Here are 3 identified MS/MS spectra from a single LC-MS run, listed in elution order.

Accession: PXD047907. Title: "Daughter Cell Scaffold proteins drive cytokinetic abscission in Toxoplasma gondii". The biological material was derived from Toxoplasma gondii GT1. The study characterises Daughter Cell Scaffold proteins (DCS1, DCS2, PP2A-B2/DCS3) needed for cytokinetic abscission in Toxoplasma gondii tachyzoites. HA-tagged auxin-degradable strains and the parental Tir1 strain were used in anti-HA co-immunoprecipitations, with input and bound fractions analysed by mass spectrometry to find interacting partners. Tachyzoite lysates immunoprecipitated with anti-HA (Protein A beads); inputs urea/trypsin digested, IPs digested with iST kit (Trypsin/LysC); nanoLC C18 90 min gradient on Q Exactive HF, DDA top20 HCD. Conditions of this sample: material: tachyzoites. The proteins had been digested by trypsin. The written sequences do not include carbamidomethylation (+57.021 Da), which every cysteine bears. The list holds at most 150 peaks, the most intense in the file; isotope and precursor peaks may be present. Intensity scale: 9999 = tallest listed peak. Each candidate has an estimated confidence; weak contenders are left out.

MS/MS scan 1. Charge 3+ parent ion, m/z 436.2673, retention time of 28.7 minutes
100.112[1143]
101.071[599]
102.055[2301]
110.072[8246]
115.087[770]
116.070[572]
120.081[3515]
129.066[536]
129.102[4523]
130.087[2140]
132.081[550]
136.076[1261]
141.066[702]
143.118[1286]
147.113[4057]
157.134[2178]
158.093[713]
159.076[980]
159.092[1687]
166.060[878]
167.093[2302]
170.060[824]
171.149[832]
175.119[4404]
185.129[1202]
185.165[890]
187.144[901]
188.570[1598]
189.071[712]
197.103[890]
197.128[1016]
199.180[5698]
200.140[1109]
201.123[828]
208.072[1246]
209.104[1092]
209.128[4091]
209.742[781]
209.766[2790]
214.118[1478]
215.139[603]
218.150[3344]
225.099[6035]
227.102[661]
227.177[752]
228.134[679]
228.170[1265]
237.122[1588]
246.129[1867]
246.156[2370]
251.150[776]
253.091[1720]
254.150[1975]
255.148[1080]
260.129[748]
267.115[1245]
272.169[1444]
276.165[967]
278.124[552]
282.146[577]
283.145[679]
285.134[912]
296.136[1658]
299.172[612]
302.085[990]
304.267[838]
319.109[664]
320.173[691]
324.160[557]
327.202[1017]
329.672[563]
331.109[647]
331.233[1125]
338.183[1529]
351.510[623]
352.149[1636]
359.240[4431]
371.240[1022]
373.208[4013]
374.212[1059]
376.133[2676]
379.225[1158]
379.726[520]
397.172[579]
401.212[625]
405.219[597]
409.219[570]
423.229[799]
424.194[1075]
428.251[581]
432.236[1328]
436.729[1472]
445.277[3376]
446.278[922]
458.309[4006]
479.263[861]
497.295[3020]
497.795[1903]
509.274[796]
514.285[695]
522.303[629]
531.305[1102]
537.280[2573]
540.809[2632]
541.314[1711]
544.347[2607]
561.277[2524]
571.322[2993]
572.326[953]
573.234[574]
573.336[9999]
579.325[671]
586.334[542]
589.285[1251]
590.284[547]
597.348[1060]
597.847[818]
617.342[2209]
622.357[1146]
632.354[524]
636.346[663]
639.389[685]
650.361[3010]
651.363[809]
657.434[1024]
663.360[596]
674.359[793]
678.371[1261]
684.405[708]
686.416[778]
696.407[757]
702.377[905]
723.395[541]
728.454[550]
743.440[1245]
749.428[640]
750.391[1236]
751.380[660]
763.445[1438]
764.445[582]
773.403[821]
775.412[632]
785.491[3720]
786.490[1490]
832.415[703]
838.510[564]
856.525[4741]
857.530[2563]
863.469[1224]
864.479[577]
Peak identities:
y1	147.113
y2	218.150
y3	331.233
y4	445.277
y5	544.347
y6	657.434
y8	785.491
y9	856.525
y10(2+)	497.295
y11(2+)	540.809
y12(2+)	597.348
b2	227.177
b5	522.303
b6	579.325
b7	650.361
b8	763.445
y1-H2O	129.102
y1-NH3	130.087
y2-H2O	200.140
y2-NH3	201.123
y4-NH3	428.251
b7-H2O	632.354
a2	199.180
int SHA-H2O	278.124
int SHA	296.136
int NLA	299.172
int ISH-H2O	320.173
int LVN	327.202
int ISH	338.183
int ISHA	409.219
imm(H)	110.072
y4 iso1	446.278
y10(2+) iso1	497.795
y11(2+) iso1	541.314
y12(2+) iso1	597.847
b7 iso1	651.363
b8 iso1	764.445
y8 iso1	786.490
y9 iso1	857.530
Top candidate: LISHAGALVNLAK (confident)
Likely interfering peptide: HFPHAIEHTIEWAR, 4+, precursor 436.72. Ions: y1 175.119, y2 246.156, b2 285.134, y3 432.236, y4 561.277, b5 590.284, y5 674.359, y6 775.412, b7 832.415

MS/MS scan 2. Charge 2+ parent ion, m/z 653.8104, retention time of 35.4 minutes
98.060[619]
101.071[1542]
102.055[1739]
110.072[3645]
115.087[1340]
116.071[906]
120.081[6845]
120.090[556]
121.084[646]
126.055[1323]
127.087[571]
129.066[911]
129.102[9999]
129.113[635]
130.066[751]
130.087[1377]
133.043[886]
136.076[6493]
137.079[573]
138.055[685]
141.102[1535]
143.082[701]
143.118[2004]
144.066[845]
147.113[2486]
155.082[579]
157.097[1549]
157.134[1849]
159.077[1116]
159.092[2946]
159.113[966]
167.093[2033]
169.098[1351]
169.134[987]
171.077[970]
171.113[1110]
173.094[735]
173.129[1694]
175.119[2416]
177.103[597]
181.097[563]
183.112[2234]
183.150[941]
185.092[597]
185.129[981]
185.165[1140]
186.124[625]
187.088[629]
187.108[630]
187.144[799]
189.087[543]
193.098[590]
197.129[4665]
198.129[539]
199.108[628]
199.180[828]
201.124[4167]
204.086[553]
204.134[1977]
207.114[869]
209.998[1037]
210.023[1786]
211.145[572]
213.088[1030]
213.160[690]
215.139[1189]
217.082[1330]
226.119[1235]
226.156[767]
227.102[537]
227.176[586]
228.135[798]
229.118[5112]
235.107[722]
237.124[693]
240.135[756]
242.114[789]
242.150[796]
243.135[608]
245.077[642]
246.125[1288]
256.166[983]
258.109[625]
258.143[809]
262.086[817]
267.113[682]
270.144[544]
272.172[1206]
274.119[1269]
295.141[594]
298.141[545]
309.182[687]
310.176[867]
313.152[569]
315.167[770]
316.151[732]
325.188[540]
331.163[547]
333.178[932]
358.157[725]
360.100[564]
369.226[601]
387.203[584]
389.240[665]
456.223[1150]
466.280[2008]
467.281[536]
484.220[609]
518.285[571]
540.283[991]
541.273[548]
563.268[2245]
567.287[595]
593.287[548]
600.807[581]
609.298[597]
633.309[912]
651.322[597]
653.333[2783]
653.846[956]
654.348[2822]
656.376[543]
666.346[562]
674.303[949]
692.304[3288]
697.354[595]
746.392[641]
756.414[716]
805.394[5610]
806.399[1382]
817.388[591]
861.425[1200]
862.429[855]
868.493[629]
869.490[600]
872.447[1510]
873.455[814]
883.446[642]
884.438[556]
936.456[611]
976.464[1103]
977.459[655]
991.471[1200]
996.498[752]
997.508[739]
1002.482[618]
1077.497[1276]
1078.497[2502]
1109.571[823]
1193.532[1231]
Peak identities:
y1	147.113
y2	204.134
y3	333.178
y5	563.268
y6	692.304
y7	805.394
y8	991.471
y9	1078.497
y10	1193.532
b2	229.118
b3	316.151
y1-H2O	129.102
y1-NH3	130.087
y2-H2O	186.124
y2-NH3	187.108
y3-H2O	315.167
y6-H2O	674.303
b3-H2O	298.141
b4-H2O	484.220
a2	201.124
int SWL	387.203
imm(E)	102.055
imm(W)	159.092
y7 iso1	806.399
Top candidate: LDSWLETEEGK (confident)

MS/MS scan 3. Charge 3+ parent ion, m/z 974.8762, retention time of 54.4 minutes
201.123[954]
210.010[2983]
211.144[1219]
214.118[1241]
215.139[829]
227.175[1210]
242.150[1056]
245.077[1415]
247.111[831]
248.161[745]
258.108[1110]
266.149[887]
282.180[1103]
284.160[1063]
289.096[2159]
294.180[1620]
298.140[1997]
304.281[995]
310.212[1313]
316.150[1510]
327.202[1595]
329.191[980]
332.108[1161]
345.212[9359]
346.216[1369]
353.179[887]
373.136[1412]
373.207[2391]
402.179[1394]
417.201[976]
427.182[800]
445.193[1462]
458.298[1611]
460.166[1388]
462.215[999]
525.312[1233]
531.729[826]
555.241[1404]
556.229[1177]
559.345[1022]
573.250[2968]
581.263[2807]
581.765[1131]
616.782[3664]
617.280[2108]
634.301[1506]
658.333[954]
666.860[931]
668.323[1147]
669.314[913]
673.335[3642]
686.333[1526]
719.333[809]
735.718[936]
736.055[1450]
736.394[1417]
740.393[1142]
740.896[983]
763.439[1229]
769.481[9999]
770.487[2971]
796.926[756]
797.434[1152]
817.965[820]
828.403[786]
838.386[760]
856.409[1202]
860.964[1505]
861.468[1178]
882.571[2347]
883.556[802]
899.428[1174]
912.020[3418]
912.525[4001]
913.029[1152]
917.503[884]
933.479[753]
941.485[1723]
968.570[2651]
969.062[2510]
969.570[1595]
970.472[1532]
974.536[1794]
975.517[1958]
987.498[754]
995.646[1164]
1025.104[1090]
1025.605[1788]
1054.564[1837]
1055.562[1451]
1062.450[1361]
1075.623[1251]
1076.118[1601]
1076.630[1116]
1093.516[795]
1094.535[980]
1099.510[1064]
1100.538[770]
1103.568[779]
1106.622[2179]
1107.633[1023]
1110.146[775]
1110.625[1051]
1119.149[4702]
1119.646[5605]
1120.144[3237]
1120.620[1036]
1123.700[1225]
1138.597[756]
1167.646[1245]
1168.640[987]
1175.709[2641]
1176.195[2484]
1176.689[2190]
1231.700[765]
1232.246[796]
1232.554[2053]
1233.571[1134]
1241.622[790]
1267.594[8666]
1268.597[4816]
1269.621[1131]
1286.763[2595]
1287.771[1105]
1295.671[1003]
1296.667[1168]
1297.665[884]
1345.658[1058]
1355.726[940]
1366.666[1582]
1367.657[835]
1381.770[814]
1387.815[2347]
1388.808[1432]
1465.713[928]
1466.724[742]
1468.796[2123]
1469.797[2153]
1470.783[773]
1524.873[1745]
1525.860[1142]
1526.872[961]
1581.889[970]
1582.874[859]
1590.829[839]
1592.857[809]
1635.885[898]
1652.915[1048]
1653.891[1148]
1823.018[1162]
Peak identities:
y2	248.161
y3	345.212
y4	458.298
y5	559.345
y7	769.481
y8	882.571
y9	995.646
y10	1123.700
y11	1286.763
y12	1387.815
y13	1524.873
y14	1652.915
y16	1823.018
y16(2+)	912.020
y17(2+)	968.570
y18(2+)	1025.104
y19(2+)	1075.623
y20(2+)	1119.149
y21(2+)	1175.709
b2	201.123
b3	316.150
b4	445.193
b5	573.250
b6	686.333
b9	987.498
y3-H2O	327.202
y14-NH3	1635.885
y14-H2O(2+)	817.965
y20-H2O(2+)	1110.146
y20-NH3(2+)	1110.625
b3-H2O	298.140
b4-H2O	427.182
b5-H2O	555.241
b5-NH3	556.229
b6-H2O	668.323
b6-NH3	669.314
b8-H2O	856.409
b9-NH3	970.472
int IP	211.144
int TL	215.139
int LI	227.175
int QL	242.150
int DE	245.077
int EQ	258.108
int SDE	332.108
int DEQ	373.136
int HTY	402.179
int SDEQ	460.166
y3 iso1	346.216
y7 iso1	770.487
y16(2+) iso1	912.525
y16(2+) iso2	913.029
y18(2+) iso1	1025.605
y19(2+) iso1	1076.118
y20(2+) iso1	1119.646
y20(2+) iso2	1120.144
y11 iso1	1287.771
y12 iso1	1388.808
Top candidate: LSDEQLSTLIGIQHTYQIIPLTLPTK (confident)